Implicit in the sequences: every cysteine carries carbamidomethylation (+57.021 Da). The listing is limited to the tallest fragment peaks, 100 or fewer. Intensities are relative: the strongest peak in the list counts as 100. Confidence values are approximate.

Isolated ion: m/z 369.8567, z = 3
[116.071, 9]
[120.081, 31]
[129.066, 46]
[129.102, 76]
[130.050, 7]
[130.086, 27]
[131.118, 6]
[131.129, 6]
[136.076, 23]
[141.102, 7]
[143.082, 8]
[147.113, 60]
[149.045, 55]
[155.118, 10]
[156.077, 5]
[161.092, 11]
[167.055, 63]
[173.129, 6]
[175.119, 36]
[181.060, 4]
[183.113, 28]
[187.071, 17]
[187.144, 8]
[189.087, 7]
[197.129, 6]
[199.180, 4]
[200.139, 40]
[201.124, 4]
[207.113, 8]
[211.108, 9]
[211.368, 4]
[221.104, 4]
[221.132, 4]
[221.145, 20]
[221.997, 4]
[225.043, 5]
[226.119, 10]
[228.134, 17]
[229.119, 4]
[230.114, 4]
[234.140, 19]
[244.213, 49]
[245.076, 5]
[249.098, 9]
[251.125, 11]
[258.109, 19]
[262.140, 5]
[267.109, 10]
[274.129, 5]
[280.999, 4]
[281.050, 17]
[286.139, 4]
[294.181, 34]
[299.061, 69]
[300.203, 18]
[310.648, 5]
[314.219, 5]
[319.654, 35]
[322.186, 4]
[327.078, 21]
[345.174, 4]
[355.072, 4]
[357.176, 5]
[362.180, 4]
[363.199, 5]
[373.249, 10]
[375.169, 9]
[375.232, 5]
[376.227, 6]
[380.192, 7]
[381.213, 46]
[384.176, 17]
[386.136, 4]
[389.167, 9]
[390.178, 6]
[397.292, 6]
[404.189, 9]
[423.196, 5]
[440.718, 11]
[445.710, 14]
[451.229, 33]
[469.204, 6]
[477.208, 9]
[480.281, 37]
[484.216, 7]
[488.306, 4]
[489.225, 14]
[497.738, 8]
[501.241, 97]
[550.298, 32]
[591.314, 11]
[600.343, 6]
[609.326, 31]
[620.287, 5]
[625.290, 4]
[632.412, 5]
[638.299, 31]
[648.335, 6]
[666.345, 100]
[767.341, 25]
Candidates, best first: {"LNIEHPNDR": "99%"}
PTMs: none
Calculated monoisotopic mass: 1106.5469 Da
Mass error: +1.3 ppm
Backbone bonds with an ion: 7 of 8
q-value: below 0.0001
Protein match: proteasome endopeptidase complex (EHI_148040, C4LSX4)
Protein positions: 214-222
Organism: Entamoeba histolytica
Measured neutral mass: 1106.548 Da
Residues the ladder does not order: N7-D8
Fragment matches: 175.119: y1; 404.189: y3; 501.241: y4; 251.125: y4++; 638.299: y5; 319.654: y5++; 767.341: y6; 384.176: y6++; 440.718: y7++; 497.738: y8++; 228.134: b2; 484.216: y4-NH3; 620.287: y5-H2O; 310.648: y5-H2O++; 375.169: y6-H2O++; 489.225: y8-NH3++; 211.108: b2-NH3; 200.139: a2; 357.176: internal-NIE; 362.180: internal-IEH-H2O; 380.192: internal-IEH

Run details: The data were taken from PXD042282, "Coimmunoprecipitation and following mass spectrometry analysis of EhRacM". The sample was sourced from Entamoeba histolytica HM-1:IMSS. Experimental condition: strain: HM-1:IMSS; material: trophozoites; genotype: HA-EhRacM overexpression; treatment: DSP crosslinking; medium: BIS medium; extract: anti-HA co-immunoprecipitation eluate. Proteolysis was carried out with trypsin. Spectra from Orbitrap Fusion Lumos.